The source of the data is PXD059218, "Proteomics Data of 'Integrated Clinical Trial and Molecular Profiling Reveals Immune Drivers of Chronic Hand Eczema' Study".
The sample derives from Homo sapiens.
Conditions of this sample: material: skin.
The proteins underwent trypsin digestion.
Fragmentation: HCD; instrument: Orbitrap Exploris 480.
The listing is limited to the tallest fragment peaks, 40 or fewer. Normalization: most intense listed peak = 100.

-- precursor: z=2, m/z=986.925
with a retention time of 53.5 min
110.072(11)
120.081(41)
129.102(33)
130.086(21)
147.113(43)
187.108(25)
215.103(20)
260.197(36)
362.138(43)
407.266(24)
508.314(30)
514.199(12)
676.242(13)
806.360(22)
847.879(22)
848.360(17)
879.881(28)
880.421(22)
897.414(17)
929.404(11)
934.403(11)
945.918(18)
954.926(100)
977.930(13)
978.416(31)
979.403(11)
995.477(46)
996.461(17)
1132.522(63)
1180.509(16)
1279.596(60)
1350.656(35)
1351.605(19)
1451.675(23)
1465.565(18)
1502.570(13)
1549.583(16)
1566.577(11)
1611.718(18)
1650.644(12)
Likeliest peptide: DVM(+15.99)C(+57.02)TAFHDNEETFLK
Estimated probability: 0.99
Mods: oxidation on M3 and carbamidomethylation on C4; Calculated monoisotopic mass: 1971.8343 Da; Backbone bonds with an ion: 12 of 15; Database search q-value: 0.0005; Source protein: Albumin (ALB, P02768); Protein's organism: Homo sapiens; Peptide ends: one end was not made by the enzyme; Order not shown by the fragments: D9-E12
Labelled peaks:
110.072(11) immonium H
120.081(41) immonium F
129.102(33) y1-H2O
130.086(21) y1-NH3
147.113(43) y1
187.108(25) a2
215.103(20) b2
260.197(36) y2
362.138(43) b3
407.266(24) y3
508.314(30) y4
514.199(12) ?
676.242(13) b6-H2O
806.360(22) y13^2+
847.879(22) y14-CH4SO^2+
848.360(17) ?
879.881(28) y14^2+
880.421(22) ?
897.414(17) y15-CH4SO^2+
929.404(11) y15^2+
934.403(11) ?
945.918(18) ?
954.926(100) precursor-CH4SO^2+
977.930(13) precursor-H2O^2+
978.416(31) precursor-NH3^2+
979.403(11) ?
995.477(46) y8
996.461(17) ?
1132.522(63) y9
1180.509(16) ?
1279.596(60) y10
1350.656(35) y11
1351.605(19) ?
1451.675(23) y12
1465.565(18) b12
1502.570(13) ?
1549.583(16) b13-NH3
1566.577(11) b13
1611.718(18) y13
1650.644(12) ?